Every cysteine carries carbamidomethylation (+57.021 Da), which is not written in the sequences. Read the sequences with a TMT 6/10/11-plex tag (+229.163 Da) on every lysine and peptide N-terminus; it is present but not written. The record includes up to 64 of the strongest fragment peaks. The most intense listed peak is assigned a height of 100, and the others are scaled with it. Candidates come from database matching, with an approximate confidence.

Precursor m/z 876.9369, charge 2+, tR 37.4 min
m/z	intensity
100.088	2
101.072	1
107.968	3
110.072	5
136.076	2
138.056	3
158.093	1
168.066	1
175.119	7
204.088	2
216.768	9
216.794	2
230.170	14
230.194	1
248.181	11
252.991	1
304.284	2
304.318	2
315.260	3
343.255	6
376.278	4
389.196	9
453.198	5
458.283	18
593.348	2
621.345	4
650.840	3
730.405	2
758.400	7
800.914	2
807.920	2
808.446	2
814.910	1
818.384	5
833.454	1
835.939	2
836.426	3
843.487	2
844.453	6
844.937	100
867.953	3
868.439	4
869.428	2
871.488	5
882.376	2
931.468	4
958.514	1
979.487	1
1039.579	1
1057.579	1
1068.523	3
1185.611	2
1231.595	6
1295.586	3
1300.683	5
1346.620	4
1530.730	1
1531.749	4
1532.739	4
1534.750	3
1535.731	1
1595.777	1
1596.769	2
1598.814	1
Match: LDYHISVQDM(ox)MR
Posterior probability: 50%
Next best: LDYHISVQDMM(ox)R [45%]
These differ only in where the modification sits.
Peak assignments (top candidate): 844.937 precursor-CH4SO^2+; 458.283 b2; 230.170 cleaved tag; 389.196 y3-CH4SO; 758.400 b4; 175.119 y1; 1231.595 y10-CH4SO; 343.255 b1; 871.488 b5; 453.198 y3; 818.384 y7-CH4SO; 110.072 immonium H; 1300.683 b9; 621.345 b3; 931.468 y8-CH4SO; 1346.620 y11-CH4SO; 315.260 a1; 1068.523 y9-CH4SO; 650.840 b9^2+; 1295.586 y10; 136.076 immonium Y; 730.405 a4; 882.376 y7; 593.348 a3; 843.487 a5; 1039.579 b7-H2O; 101.072 immonium Q; 1057.579 b7; 958.514 b6; 158.093 y1-NH3

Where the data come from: The sample originates from Rattus norvegicus. Sample details: material: adenohypophysis; multiplexed conditions: negative control and GnRH (gonadorelin) treated. Peptides were generated by digestion with trypsin. Note that the data were acquired on Q Exactive HF with HCD fragmentation.